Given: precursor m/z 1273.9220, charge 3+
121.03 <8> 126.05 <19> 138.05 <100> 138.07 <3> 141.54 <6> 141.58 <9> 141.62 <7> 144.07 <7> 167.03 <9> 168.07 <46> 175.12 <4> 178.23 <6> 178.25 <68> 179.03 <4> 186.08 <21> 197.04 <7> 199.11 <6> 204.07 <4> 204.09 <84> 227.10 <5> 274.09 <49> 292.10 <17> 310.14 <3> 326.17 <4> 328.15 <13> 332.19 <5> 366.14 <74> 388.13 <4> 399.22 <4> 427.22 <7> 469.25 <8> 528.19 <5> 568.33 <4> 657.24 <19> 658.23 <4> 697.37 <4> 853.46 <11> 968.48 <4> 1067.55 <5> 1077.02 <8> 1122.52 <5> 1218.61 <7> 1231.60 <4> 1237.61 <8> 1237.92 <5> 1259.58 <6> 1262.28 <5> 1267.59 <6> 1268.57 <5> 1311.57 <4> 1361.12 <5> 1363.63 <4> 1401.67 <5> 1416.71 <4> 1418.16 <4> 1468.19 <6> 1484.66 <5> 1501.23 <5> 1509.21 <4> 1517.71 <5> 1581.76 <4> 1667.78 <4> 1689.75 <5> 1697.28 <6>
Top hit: TPEVTC(+57.02)VVVDVSHEDPEVQFNWYVDGVEVHNAK, carrying a sodium ion in place of a proton (+21.982 Da) at an undetermined site
Reliability: 0.40
Fragment annotation: b3 at 328.15 | y8 at 853.46 | y18++ at 1077.02 | y4 at 469.25 | b4 at 427.22 | b2 at 199.11 | y29++ at 1697.28 | y21++ at 1267.59 | y10 at 1067.55 | y3 at 332.19 | b15 at 1667.78 | y12 at 1416.71 | y9 at 968.48 | y5 at 568.33 | y6 at 697.37 | y24++ at 1418.16 | a4 at 399.22 | b3-H2O at 310.14

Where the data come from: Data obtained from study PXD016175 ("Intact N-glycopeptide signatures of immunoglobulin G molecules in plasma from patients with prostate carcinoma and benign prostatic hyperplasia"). This sample is of Homo sapiens origin. Recorded for this sample: material: blood plasma, purified IgG; clinical group: prostate carcinoma; extract: HILIC N-glycopeptide enrichment. The enzyme used for digestion was trypsin. The instrument was Orbitrap Fusion Lumos, and the fragmentation method was HCD.